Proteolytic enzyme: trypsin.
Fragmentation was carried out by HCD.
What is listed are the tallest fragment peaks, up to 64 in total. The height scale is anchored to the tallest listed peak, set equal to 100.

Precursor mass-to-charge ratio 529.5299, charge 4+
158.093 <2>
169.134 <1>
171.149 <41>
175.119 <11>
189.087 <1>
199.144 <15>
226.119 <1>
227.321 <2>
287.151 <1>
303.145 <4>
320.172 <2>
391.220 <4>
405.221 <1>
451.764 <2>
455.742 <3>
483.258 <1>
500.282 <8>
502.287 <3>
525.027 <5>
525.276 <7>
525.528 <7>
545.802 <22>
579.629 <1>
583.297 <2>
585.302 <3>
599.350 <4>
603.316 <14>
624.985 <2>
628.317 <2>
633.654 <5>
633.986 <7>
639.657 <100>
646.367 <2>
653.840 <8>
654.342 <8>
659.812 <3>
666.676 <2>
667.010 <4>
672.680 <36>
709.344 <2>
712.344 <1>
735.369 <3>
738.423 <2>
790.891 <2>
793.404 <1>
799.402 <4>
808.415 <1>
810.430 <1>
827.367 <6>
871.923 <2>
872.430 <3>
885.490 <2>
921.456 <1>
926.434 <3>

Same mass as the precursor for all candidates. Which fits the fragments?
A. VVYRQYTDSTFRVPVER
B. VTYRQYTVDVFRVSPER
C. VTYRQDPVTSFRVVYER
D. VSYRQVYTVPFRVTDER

Choice A (VVYRQYTDSTFRVPVER). Tally of matched b and y ions: 18 for A, 2 for B, 2 for C and 2 for D.

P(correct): 99%
Labelled peaks: y(1)-NH3 158.093; a(2) 171.149; y(1) 175.119; int(ST) 189.087; b(2) 199.144; int(YR) 320.172; b(6)++ 405.221; y(7)++ 451.764; b(7)++ 455.742; y(4)-NH3 483.258; y(4) 500.282; y(8)++ 502.287; precursor-H2O++++ 525.027; precursor-NH3++++ 525.276; precursor-NH3++++ isotope 525.528; y(9)++ 545.802; y(14)+++ 585.302; y(5) 599.350; y(10)++ 603.316; y(15)+++ 639.657; b(5) 646.367; y(11)++ 653.840; y(11)++ isotope 654.342; y(16)+++ 672.680; y(12)++ 735.369; y(6)-NH3 738.423; y(13)-NH3++ 790.891; y(13)++ 799.402; b(13)++ 808.415; y(7)-NH3 885.490